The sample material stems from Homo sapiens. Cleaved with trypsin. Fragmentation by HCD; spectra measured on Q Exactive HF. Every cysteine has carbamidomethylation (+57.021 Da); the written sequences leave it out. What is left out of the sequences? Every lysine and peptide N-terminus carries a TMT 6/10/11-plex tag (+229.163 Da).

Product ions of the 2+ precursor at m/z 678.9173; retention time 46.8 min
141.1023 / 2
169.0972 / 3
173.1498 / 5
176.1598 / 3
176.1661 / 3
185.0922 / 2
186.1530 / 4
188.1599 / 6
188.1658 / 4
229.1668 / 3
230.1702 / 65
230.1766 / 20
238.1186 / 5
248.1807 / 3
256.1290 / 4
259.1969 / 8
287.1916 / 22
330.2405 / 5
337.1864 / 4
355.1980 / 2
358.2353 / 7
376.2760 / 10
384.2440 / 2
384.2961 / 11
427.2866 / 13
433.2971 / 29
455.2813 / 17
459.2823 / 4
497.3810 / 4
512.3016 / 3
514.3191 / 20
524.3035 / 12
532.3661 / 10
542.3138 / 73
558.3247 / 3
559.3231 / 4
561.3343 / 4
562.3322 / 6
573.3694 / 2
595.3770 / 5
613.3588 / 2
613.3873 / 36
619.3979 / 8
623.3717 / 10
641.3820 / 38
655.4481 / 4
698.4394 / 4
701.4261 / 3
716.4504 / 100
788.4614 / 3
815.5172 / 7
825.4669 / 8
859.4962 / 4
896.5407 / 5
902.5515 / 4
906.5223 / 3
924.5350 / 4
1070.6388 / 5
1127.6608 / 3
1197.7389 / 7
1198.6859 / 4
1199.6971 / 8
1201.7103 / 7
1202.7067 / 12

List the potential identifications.
GPASVPSVGK (confidence 0.99)

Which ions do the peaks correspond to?
141.10 -> internal PA-CO, 169.10 -> internal PA, 185.09 -> internal PS, 230.17 -> tag ion, 238.12 -> internal PAS-H2O, 256.13 -> internal PAS, 259.20 -> a1+, 287.19 -> b1+, 355.20 -> internal PASV, 376.28 -> y1+, 384.24 -> b2+, 427.29 -> a3+, 433.30 -> y2+, 455.28 -> b3+, 514.32 -> a4+, 524.30 -> b4-H2O+, 532.37 -> y3+, 542.31 -> b4+, 613.39 -> a5+, 619.40 -> y4+, 623.37 -> b5-H2O+, 641.38 -> b5+, 698.44 -> y5-H2O+, 716.45 -> y5+, 815.52 -> y6+, 825.47 -> b7+, 896.54 -> a8+, 902.55 -> y7+, 906.52 -> b8-H2O+, 924.54 -> b8+, 1070.64 -> y9+

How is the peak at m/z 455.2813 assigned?
You are looking at b3+ at m/z 455.2813, which corresponds to the first 3 residues (GPA), charge 1+.

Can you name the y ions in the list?
y1, y2, y3, y4, y5, y6, y7 and y9.

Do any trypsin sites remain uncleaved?
Missed sites: 0.